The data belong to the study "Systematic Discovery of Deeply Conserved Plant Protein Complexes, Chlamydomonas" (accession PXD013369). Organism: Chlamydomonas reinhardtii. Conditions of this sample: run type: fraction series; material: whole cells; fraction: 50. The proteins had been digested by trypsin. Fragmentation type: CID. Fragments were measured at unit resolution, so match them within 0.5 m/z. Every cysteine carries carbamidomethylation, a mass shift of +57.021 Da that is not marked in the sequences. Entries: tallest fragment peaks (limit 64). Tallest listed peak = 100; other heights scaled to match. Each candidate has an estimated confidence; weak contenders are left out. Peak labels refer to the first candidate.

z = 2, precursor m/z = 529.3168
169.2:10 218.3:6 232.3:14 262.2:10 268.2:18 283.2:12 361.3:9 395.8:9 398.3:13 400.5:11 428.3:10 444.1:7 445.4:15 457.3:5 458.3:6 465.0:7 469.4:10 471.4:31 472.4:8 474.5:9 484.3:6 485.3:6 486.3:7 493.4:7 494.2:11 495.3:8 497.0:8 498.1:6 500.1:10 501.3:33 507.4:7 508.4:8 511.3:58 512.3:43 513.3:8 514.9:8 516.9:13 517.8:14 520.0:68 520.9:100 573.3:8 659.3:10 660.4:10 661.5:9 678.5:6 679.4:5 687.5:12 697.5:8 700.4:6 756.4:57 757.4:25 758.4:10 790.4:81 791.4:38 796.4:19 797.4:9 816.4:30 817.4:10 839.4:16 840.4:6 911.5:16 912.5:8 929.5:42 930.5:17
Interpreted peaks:
m/z 262.2: y2 +DK
m/z 573.3: y5 +VLV
m/z 687.5: y6 +N
m/z 816.4: y7 +E
m/z 929.5: y8 +L
m/z 697.5: b6
m/z 796.4: b7 +V
m/z 911.5: b8 +D
m/z 520.0: parent-H2O++
m/z 797.4: b7 M+1
m/z 817.4: y7 M+1
m/z 930.5: y8 M+1
Peptide candidates:
  KLENVLVDK, probability 99%
Chemical formula: C47H84N12O15
Intensity explained: 23%
Protein: Peptidyl-prolyl cis-trans isomerase (CHLRE_12g533800v5, A8IVQ7)
Position in protein: 162-170
Taxon: Chlamydomonas reinhardtii
Neutral mass: 1056.619 Da
Order taken from the database: V5-L6